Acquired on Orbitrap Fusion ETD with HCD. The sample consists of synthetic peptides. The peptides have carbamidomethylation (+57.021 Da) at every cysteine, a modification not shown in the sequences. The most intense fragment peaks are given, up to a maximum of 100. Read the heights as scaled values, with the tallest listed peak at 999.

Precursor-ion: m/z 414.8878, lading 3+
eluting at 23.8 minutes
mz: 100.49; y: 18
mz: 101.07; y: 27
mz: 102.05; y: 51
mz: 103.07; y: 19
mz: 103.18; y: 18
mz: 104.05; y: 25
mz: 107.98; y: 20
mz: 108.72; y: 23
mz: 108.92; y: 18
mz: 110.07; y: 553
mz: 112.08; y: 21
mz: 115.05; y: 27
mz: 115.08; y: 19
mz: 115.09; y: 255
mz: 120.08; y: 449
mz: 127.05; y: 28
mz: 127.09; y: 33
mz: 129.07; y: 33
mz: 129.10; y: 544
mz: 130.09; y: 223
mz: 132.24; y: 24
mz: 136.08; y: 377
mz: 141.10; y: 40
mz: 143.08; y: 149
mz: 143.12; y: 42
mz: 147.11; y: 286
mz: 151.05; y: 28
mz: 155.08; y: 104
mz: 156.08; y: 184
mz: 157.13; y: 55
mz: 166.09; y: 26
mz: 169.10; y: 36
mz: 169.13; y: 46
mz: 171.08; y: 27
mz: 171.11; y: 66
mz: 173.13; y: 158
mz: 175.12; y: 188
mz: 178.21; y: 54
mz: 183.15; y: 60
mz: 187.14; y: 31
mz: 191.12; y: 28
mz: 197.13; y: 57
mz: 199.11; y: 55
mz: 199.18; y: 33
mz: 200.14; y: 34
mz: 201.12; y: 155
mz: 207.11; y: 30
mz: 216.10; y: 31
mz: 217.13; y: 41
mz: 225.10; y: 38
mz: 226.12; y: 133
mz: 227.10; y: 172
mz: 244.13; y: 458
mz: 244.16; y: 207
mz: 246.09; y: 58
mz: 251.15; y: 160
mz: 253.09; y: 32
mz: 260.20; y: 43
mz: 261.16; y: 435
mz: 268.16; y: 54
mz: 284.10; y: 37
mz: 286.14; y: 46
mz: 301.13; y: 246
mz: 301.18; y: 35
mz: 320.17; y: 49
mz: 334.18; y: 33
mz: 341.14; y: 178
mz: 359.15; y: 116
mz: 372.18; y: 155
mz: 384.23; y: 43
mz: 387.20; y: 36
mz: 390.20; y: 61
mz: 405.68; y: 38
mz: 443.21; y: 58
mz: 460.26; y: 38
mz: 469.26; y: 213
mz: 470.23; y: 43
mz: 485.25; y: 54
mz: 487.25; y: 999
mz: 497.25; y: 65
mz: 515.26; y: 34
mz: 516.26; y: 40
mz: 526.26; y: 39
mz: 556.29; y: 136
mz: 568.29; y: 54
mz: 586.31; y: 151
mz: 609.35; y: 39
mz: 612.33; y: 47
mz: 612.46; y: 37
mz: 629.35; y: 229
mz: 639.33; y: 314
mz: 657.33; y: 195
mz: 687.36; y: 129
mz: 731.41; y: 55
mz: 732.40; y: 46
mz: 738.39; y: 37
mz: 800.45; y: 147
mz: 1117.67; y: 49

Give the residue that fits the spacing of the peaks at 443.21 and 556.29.
The separation is 113.08, consistent with leucine or isoleucine (L/I) at residue mass 113.08.

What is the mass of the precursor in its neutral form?
M = (m/z − 1.00728) × 3 = 1241.642 Da.

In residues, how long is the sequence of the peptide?
The peptide is 11 residues long.

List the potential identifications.
AAYHLTVPENK
Match probability: 99%
Close rivals: n/a

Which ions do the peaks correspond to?
102.05 is imm E; 110.07 is imm H; 115.09 is a_2; 129.10 is y_1-H2O; 130.09 is y_1-NH3; 136.08 is imm Y; 143.08 is b_2; 147.11 is y_1; 169.13 is VP-CO internal; 173.13 is TV-CO internal; 197.13 is VP internal; 199.11 is PE-CO internal; 201.12 is TV internal; 227.10 is PE internal; 244.13 is y_4++; 251.15 is HL internal; 261.16 is y_2; 301.13 is YH internal; 320.17 is b_6-H2O++; 341.14 is PEN internal; 390.20 is y_3; 443.21 is b_4; 460.26 is y_8-H2O++; 469.26 is y_8++; 485.25 is AYHL internal; 487.25 is y_4; 515.26 is YHLT internal; 556.29 is b_5; 629.35 is a_6; 639.33 is b_6-H2O; 657.33 is b_6; 687.36 is y_6; 738.39 is b_7-H2O; 800.45 is y_7

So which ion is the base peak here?
The ion observed at m/z 487.25 is y_4. It represents the last 4 residues (PENK), charge 1+.

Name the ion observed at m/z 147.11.
The peak at m/z 147.11 is assigned to y_1, which represents the last residue (K), charge 1+.

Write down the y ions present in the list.
y1, y2, y3, y4, y6, y7 and y8.

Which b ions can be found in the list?
b2, b4, b5 and b6.